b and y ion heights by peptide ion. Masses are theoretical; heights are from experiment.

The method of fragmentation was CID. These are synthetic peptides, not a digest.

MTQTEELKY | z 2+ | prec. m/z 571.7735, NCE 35
{182.0812, 28} [y1],
{233.0954, 26} [b2],
{310.1761, 70} [y2],
{361.1540, 8} [b3],
{423.2602, 35} [y3],
{455.7295, 31} [y7 2+],
{462.2017, 12} [b4],
{481.2366, 23} [b8 2+],
{506.2533, 17} [y8 2+],
{552.3028, 28} [y4],
{591.2443, 16} [b5],
{681.3454, 32} [y5],
{720.2869, 24} [b6],
{782.3931, 80} [y6],
{833.3710, 100} [b7],
{910.4517, 90} [y7],
{961.4659, 71} [b8],
{1011.4993, 35} [y8]

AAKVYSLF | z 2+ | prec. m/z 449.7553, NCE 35
{143.0815, 3} [b2],
{166.0863, 51} [y1],
{271.1765, 3} [b3],
{279.1703, 16} [y2],
{366.2024, 15} [y3],
{367.2158, 10} [b7 2+],
{370.2449, 7} [b4],
{529.2657, 7} [y4],
{533.3082, 28} [b5],
{620.3402, 9} [b6],
{628.3341, 5} [y5],
{733.4243, 100} [b7],
{756.4291, 17} [y6]

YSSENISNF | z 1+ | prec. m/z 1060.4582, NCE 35
{338.1347, 1} [b3],
{367.1612, 3} [y3],
{467.1772, 6} [b4],
{480.2453, 3} [y4],
{581.2202, 17} [b5],
{594.2882, 14} [y5],
{694.3043, 100} [b6],
{723.3308, 6} [y6],
{781.3363, 32} [b7],
{810.3629, 14} [y7],
{895.3792, 66} [b8],
{897.3948, 2} [y8]

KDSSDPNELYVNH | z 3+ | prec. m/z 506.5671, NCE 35
{156.0768, 1} [y1],
{267.1137, 8} [b5 2+],
{270.1197, 5} [y2],
{323.1714, 12} [y5 2+],
{369.1881, 40} [y3],
{372.6616, 6} [b7 2+],
{387.6927, 3} [y6 2+],
{418.1932, 2} [b4],
{437.1829, 46} [b8 2+],
{493.7249, 86} [b9 2+],
{532.2514, 100} [y4],
{533.2202, 54} [b5],
{575.2566, 39} [b10 2+],
{624.7908, 5} [b11 2+],
{630.2729, 2} [b6],
{637.7860, 1} [y11 2+],
{645.3355, 25} [y5],
{681.8123, 2} [b12 2+],
{695.2995, 3} [y12 2+],
{744.3159, 5} [b7],
{774.3781, 6} [y6],
{873.3585, 22} [b8],
{986.4425, 5} [b9]

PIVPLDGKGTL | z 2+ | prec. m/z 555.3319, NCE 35
{211.1441, 32} [b2],
{310.2125, 36} [b3],
{400.7292, 2} [y8 2+],
{450.2635, 11} [y9 2+],
{475.2875, 6} [y5],
{489.7846, 4} [b10 2+],
{520.3494, 2} [b5],
{590.3144, 2} [y6],
{635.3763, 3} [b6],
{703.3985, 2} [y7],
{800.4512, 100} [y8],
{899.5197, 20} [y9]

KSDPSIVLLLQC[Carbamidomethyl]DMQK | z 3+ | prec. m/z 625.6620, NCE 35
{258.1266, 4} [b5 2+],
{275.1714, 7} [y2],
{331.1612, 3} [b3],
{341.1384, 3} [y5 2+],
{364.2029, 9} [b7 2+],
{405.1677, 10} [y6 2+],
{406.2119, 15} [y3],
{420.7449, 34} [b8 2+],
{461.7097, 26} [y7 2+],
{477.2870, 88} [b9 2+],
{515.2460, 2} [b5],
{518.2517, 9} [y8 2+],
{521.2388, 27} [y4],
{533.8290, 57} [b10 2+],
{574.7938, 8} [y9 2+],
{597.8583, 41} [b11 2+],
{628.3301, 4} [b6],
{677.8736, 36} [b12 2+],
{681.2695, 65} [y5],
{727.3985, 25} [b7],
{735.3871, 23} [b13 2+],
{772.9124, 2} [y13 2+],
{800.9073, 32} [b14 2+],
{809.3281, 91} [y6],
{840.4825, 37} [b8],
{864.9366, 100} [b15 2+],
{873.9419, 4} [y15 2+],
{922.4121, 37} [y7],
{953.5666, 46} [b9],
{1035.4962, 8} [y8],
{1066.6506, 9} [b10],
{1148.5802, 2} [y9],
{1194.7092, 2} [b11]

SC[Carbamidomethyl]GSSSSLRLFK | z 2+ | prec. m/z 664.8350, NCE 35
{248.0699, 17} [b2],
{294.1812, 21} [y2],
{305.0914, 13} [b3],
{382.2449, 5} [y6 2+],
{392.1234, 13} [b4],
{407.2653, 21} [y3],
{425.7609, 8} [y7 2+],
{461.7060, 16} [b9 2+],
{469.2769, 5} [y8 2+],
{479.1555, 6} [b5],
{512.7929, 18} [y9 2+],
{518.2480, 29} [b10 2+],
{541.3036, 39} [y10 2+],
{563.3664, 32} [y4],
{566.1875, 15} [b6],
{591.7822, 14} [b11 2+],
{621.3190, 42} [y11 2+],
{653.2195, 10} [b7],
{676.4504, 24} [y5],
{763.4825, 41} [y6],
{766.3036, 9} [b8],
{850.5145, 63} [y7],
{922.4047, 40} [b9],
{937.5466, 49} [y8],
{1024.5786, 27} [y9],
{1035.4888, 41} [b10],
{1081.6000, 100} [y10],
{1182.5571, 86} [b11]